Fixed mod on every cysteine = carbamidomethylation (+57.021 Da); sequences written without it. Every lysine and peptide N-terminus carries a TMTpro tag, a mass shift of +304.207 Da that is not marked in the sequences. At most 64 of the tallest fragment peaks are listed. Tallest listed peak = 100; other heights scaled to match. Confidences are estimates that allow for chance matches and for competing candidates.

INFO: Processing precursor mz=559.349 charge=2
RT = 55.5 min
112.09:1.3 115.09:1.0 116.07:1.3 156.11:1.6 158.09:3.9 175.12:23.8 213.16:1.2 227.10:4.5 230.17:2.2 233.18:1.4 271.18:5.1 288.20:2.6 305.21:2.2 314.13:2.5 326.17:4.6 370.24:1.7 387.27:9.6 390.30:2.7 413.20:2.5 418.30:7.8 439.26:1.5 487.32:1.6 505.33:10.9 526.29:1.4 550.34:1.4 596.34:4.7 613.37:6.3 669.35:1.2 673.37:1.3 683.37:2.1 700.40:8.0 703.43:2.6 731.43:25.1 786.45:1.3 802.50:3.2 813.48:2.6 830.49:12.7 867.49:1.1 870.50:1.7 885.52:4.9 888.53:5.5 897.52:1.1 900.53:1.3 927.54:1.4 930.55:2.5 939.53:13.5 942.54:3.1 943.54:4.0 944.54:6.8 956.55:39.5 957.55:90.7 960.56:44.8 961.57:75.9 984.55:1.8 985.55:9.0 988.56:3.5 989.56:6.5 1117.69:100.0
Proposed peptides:
#1 LSPEVLR (prob. 99%)
Modifications: only the fixed ones; Elemental formula: C44[13C]7H89N11[15N]2O14; Calculated monoisotopic mass: 1116.6827 Da; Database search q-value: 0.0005
Annotated peaks:
112.09:1.3[immonium R-NH3] 115.09:1.0[n/a] 116.07:1.3[n/a] 156.11:1.6[n/a] 158.09:3.9[y1-NH3] 175.12:23.8[y1] 213.16:1.2[n/a] 227.10:4.5[n/a] 230.17:2.2[n/a] 233.18:1.4[n/a] 271.18:5.1[y2-NH3] 288.20:2.6[y2] 305.21:2.2[cleaved tag] 314.13:2.5[int SPE] 326.17:4.6[int PEV] 370.24:1.7[y3-NH3] 387.27:9.6[y3] 390.30:2.7[a1] 413.20:2.5[int SPEV] 418.30:7.8[b1] 439.26:1.5[int PEVL] 487.32:1.6[b2-H2O] 505.33:10.9[b2] 526.29:1.4[n/a] 550.34:1.4[prec-H2O²⁺] 596.34:4.7[y5-NH3] 613.37:6.3[y5] 669.35:1.2[n/a] 673.37:1.3[n/a] 683.37:2.1[y6-NH3] 700.40:8.0[y6] 703.43:2.6[a4] 731.43:25.1[b4] 786.45:1.3[n/a] 802.50:3.2[a5] 813.48:2.6[n/a] 830.49:12.7[b5] 867.49:1.1[n/a] 870.50:1.7[n/a] 885.52:4.9[n/a] 888.53:5.5[n/a] 897.52:1.1[n/a] 900.53:1.3[n/a] 927.54:1.4[n/a] 930.55:2.5[n/a] 939.53:13.5[n/a] 942.54:3.1[n/a] 943.54:4.0[n/a] 944.54:6.8[n/a] 956.55:39.5[n/a] 957.55:90.7[n/a] 960.56:44.8[n/a] 961.57:75.9[n/a] 984.55:1.8[n/a] 985.55:9.0[n/a] 988.56:3.5[n/a] 989.56:6.5[n/a] 1117.69:100.0[prec]

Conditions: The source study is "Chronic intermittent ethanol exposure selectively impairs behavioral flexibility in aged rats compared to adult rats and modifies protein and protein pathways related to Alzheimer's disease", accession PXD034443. The sample was taken from Rattus norvegicus. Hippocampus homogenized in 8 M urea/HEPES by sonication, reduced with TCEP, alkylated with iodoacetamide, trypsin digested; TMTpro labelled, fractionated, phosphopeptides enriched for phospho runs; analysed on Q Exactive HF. Sample conditions: material: hippocampus; time: aged (70 weeks old at start); tmt mix: ethanol gavage and water gavage rats; fraction: 4. The peptides result from digestion with trypsin. For these measurements the instrument was Q Exactive HF.